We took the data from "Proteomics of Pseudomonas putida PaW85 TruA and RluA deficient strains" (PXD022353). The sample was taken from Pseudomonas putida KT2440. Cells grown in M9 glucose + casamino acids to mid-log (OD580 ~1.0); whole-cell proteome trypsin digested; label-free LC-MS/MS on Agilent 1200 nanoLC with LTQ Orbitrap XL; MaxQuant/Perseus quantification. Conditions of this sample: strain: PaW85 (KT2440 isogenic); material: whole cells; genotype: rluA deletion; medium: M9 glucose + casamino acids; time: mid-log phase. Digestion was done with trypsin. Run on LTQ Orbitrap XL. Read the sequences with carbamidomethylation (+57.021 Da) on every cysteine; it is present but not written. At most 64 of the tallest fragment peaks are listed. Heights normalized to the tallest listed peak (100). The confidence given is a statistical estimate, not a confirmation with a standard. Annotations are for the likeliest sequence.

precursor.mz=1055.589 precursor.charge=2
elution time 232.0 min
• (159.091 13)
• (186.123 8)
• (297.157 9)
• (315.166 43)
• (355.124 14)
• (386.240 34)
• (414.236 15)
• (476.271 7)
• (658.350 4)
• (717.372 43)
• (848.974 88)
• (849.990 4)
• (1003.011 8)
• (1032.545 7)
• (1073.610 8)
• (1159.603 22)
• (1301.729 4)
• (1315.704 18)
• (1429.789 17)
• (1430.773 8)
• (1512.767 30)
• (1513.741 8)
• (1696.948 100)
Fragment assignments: b3-H2O = 297.157; b3 = 315.166; a4 = 386.240; b4 = 414.236; y4 = 476.271; y16²⁺ = 848.974; y10 = 1073.610; y12 = 1301.729; y13 = 1429.789; y16 = 1696.948
Proposed peptide: LSNVPGIQEVNSIVALSEIK, 0.90
Molecular formula: C93H160N24O31
Share of listed intensity explained: 64%
Protein match: Transcriptional regulator (AsnC/Lrp family) (PP_5188, Q88CJ3)
Protein's organism: Pseudomonas putida
Measured neutral mass: 2109.163 Da